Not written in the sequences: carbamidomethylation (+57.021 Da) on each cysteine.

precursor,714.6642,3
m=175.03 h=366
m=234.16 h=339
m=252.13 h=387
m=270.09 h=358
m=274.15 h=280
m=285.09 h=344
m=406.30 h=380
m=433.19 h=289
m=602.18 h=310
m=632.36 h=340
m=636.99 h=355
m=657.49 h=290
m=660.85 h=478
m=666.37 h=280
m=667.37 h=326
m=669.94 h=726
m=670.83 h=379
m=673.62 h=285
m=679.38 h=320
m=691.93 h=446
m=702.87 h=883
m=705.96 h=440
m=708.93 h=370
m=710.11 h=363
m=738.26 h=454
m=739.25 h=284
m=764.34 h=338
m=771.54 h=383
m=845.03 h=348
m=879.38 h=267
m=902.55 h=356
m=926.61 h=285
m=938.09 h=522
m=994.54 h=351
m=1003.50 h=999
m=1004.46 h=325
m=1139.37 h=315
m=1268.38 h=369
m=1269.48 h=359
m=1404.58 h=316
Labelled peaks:
y2: 270.09
y3: 406.30
y14^3: 602.18
b10^2: 632.36
b16-18^3: 657.49
y11^2: 702.87
p-18^3: 708.93
b6: 738.26
b6+i: 739.25
y6: 764.34
y12^2: 771.54
y13^2: 845.03
y7: 879.38
y14^2: 902.55
y15^2: 938.09
b16^2: 994.54
y16^2 or b8: 1003.50
y9: 1139.37
y10: 1268.38
y10+i: 1269.48
y11: 1404.58
Rank 1: K[Label:13C(6)15N(2)]MADFHK[Label:13C(6)15N(2)]EEMDDQDK[Label:13C(6)15N(2)]DK[Label:13C(6)15N(2)] [secure]
Calculated monoisotopic mass: 2140.9711 Da | Precursor error: -0.2 ppm | Protein: Thyroid hormone receptor-associated protein 3 (THRAP3, Q9Y2W1) | Position in protein: 421-437 | Measured neutral mass: 2140.971 Da | Residues the ladder does not order: K1-M2, E9-M10, D12-D14

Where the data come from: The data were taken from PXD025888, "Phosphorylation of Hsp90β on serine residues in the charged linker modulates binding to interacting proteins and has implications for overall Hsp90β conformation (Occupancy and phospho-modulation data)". The sample was sourced from Homo sapiens. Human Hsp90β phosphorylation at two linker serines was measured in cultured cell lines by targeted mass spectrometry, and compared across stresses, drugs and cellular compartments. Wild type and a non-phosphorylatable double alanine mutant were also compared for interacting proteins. The peptides were measured on Orbitrap Fusion. Fragment tolerance: 0.5 m/z.